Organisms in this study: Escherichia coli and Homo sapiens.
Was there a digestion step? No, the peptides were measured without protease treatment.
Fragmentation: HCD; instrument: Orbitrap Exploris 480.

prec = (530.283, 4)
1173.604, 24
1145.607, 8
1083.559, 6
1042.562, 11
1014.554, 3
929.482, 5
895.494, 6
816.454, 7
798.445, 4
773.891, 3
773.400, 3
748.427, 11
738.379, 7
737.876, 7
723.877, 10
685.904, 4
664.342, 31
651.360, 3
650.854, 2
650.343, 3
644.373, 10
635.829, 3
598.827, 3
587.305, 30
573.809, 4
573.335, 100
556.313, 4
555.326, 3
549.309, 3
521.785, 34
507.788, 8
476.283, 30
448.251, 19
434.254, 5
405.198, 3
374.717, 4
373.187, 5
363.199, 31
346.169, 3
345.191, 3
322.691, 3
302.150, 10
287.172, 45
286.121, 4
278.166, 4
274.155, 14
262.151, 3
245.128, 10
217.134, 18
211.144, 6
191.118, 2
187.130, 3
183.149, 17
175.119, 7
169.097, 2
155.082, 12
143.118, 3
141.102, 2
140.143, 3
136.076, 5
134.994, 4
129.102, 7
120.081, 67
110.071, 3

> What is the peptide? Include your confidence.
PFPRLHFFMPGFAPLTSR [99%]

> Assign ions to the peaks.
110.07  immonium H
120.08  immonium F
141.10  internal AP-CO
155.08  internal PG
169.10  internal AP
175.12  y1
183.15  internal PL-CO
211.14  internal PL
217.13  a2
245.13  b2
262.15  y2
278.17  y5-H2O²⁺
286.12  internal MPG
287.17  y5²⁺
302.15  internal PGF
322.69  y6²⁺
345.19  y3-H2O
346.17  y3-NH3
363.20  y3
373.19  internal PGFA
374.72  b6²⁺
448.25  b7²⁺
476.28  y4
521.79  b8²⁺
555.33  y5-H2O
556.31  y5-NH3
573.34  y5
587.31  b9²⁺
635.83  b10²⁺
644.37  y6
664.34  b11²⁺
737.88  b12²⁺
738.38  b12²⁺ M+1
748.43  b6
773.40  b13²⁺
798.45  internal PRLHFF
895.49  b7
1042.56  b8
1145.61  a9
1173.60  b9